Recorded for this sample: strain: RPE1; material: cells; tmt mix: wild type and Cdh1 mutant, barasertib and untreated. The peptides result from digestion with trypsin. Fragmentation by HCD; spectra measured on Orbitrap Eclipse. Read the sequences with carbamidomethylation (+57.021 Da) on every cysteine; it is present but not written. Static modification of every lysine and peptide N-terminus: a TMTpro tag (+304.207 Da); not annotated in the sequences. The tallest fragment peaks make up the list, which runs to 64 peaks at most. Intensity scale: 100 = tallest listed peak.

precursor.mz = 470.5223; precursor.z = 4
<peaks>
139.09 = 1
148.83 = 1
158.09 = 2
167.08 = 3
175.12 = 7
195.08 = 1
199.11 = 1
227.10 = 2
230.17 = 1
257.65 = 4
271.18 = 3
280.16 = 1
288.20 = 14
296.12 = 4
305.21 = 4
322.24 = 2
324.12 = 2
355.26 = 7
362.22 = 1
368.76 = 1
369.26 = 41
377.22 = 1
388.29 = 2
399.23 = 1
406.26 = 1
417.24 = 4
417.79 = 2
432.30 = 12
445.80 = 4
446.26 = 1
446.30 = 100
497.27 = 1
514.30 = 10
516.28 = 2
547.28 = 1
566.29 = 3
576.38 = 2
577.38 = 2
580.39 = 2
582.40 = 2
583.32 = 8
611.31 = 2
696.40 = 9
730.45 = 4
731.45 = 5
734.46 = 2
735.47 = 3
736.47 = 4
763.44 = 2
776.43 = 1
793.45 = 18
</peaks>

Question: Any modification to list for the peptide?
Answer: Yes (phosphorylation on S7).

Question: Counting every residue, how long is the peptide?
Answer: Its length is 11 residues.

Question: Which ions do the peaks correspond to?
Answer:
175.12  y1+ +R
288.20  y2+ +I
417.24  y3+ +E
514.30  y4+ +P
257.65  y4++
369.26  b1++ +K
417.79  b2++ +P
446.30  b3++ +G
158.09  y1-NH3+
271.18  y2-NH3+
399.23  y3-H2O+
497.27  y4-NH3+
583.32  y5-H3PO4+
696.40  y6-H3PO4+
793.45  y7-H3PO4+
199.11  int. PE-CO
227.10  int. PE
305.21  intact tag

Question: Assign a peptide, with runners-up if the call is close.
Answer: KPGPPLS[+79.9663]PEIR
Confidence: firm

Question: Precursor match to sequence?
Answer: Calculation gives m/z 470.5229, hence an error of -1.3 ppm.